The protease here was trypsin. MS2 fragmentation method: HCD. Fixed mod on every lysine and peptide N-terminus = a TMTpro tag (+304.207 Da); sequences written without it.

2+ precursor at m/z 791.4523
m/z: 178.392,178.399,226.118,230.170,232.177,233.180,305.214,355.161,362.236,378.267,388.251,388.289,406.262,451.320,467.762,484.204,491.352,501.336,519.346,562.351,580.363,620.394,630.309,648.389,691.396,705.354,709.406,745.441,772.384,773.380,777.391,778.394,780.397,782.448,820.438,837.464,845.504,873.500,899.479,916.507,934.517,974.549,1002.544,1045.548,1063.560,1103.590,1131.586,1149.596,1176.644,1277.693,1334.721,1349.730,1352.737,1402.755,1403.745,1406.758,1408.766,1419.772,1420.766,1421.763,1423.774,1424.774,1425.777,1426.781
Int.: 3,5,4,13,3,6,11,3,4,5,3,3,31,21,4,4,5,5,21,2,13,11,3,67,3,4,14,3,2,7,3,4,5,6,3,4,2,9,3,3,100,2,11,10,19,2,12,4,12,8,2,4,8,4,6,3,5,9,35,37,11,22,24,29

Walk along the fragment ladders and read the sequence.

Neutral precursor mass: 1580.890 Da, from m/z 791.4523 at charge 2+.

The y series goes from the C-terminus, and its starting value is water plus a proton (19.018):
y1 451.320: +432.302 = K(+304.21)
y2 580.363: +129.043 = E
y3 709.406: +129.043 = E
y4 837.464: +128.058 = Q
y5 934.517: +97.053 = P
y6 1063.560: +129.043 = E
y7 1176.644: +113.084 = L/I
Remaining mass between the last y ion and MH+: 405.25 = T with the terminal +304.21

b ions, from the N-terminus, starting at a proton (1.007):
b1 406.262: +405.255 = T with the terminal +304.21
b2 519.346: +113.084 = L/I
b3 648.389: +129.043 = E
b4 745.441: +97.052 = P
b5 873.500: +128.059 = Q
b6 1002.544: +129.044 = E
b7 1131.586: +129.042 = E
MH+ minus water minus the last b ion: 432.30 = K(+304.21)

The peptide comes out as TIEPQEEK, calculated mass 1580.891 Da. The mass differences alone cannot distinguish L from I.

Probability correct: 0.99
Annotated peaks:
ion	m/z
int(PQ)	226.118
intact tag	305.214
int(EPQ)	355.161
a1	378.267
b1	406.262
y1	451.320
y5²⁺	467.762
int(EPQE)	484.204
a2	491.352
b2-H2O	501.336
b2	519.346
y2-H2O	562.351
y2	580.363
a3	620.394
b3	648.389
y3-H2O	691.396
y3	709.406
b4	745.441
precursor-H2O²⁺	782.448
y4-NH3	820.438
y4	837.464
a5	845.504
b5	873.500
y5-H2O	916.507
y5	934.517
a6	974.549
b6	1002.544
y6-H2O	1045.548
y6	1063.560
a7	1103.590
b7	1131.586
y7	1176.644